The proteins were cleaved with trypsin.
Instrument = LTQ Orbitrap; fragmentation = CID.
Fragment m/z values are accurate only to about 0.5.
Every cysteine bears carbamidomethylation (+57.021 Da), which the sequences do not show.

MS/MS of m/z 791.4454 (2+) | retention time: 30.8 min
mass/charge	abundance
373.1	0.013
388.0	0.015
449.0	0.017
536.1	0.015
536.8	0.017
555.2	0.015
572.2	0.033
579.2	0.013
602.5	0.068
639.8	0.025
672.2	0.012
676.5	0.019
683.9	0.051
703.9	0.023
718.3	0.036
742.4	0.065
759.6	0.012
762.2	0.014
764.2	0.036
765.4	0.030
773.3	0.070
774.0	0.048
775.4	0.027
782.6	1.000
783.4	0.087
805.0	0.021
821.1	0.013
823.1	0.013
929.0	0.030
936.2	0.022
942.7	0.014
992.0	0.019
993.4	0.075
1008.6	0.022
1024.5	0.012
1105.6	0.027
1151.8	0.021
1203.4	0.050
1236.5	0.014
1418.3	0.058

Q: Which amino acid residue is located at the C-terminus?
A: Lysine [K].

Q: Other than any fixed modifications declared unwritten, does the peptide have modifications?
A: No, there is none to report.

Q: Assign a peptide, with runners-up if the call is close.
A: {"QSYPLGLGHAVLQAK": "very strong, 99%"}

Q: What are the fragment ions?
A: prec-H2O 2+ (782.6), prec-NH3 2+ (783.4), y10 (993.4), b14-NH3 (1418.3), y13 2+ (683.9), y12 (1203.4), b5-NH3 (572.2)

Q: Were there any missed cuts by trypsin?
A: Zero.

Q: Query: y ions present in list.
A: y10, y12 and y13.